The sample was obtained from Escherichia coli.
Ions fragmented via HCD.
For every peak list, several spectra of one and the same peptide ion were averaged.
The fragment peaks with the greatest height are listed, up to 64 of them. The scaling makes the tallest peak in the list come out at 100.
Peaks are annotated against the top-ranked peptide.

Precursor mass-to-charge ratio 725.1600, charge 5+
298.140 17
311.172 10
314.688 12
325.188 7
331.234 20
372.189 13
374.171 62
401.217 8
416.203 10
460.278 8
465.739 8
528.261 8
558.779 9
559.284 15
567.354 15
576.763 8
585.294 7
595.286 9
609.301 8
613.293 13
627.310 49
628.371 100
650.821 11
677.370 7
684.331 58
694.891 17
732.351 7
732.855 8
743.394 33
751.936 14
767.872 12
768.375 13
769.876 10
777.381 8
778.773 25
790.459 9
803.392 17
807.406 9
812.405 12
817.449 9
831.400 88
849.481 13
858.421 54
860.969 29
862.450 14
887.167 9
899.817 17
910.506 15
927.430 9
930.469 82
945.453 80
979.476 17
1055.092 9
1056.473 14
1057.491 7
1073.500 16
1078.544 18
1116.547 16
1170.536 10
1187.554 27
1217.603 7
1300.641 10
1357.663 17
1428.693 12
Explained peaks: 298.140 is int(PAE); 314.688 is y6++; 331.234 is y3+; 372.189 is b3+; 416.203 is b8++; 460.278 is y4+; 465.739 is b9++; 558.779 is b10++; 559.284 is int(PSGAFV); 585.294 is a6+; 595.286 is b6-H2O+; 609.301 is b11++; 613.293 is b6+; 628.371 is y6+; 650.821 is y12++; 684.331 is b7+; 732.351 is b13-H2O++; 732.855 is b13-H2O++ isotope; 743.394 is y7+; 767.872 is b14-H2O++; 768.375 is b14-H2O++ isotope; 769.876 is y15-H2O++; 803.392 is b15-H2O++; 831.400 is b8+; 858.421 is y8+; 930.469 is b9+; 945.453 is y9+; 1116.547 is b10+; 1170.536 is y11-NH3+; 1187.554 is y11+; 1217.603 is b11+; 1300.641 is y12+; 1357.663 is y13+; 1428.693 is y14+
Best candidate: KQDPSGAFVWTTYAALQ(deam)SLQAGLNQSDDPAEIAK
Match probability: 0.55
Next best: KQDPSGAFVWTTYAALQSLQ(deam)AGLNQSDDPAEIAK (0.40)
Too few site-determining ions to place the modification firmly.
Organism: Escherichia coli